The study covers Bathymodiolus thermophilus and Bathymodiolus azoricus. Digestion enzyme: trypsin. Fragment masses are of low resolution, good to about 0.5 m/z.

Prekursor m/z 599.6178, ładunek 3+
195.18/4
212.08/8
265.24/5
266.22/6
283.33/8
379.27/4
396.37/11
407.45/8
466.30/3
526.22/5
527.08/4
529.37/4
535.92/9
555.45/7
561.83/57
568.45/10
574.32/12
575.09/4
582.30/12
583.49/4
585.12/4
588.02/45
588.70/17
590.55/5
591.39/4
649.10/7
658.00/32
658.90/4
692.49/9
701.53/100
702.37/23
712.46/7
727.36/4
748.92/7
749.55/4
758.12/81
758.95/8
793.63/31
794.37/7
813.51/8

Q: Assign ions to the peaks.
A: y6 at 712.46; y7 at 813.51; y9^2 at 535.92; y11^2 at 658.00; y12^2 at 701.53; y13^2 at 758.12; y14^2 at 793.63; y15^3 at 561.83; b2 at 212.08; b3 at 283.33; b4 at 396.37; b7 at 727.36; y12-H2O^2 at 692.49; b2-NH3 at 195.18; b3-H2O at 265.24; b3-NH3 at 266.22; b4-NH3 at 379.27; b5-NH3 at 466.30; y7^2 or y3-H2O at 407.45

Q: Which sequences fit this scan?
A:
  NPALSEDQETGETHLR [high, 99%]

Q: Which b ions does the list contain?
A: b2, b3, b4 and b7.

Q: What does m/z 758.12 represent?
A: Peak at m/z 758.12, assigned y13^2: the last 13 residues (LSEDQETGETHLR), charge 2+.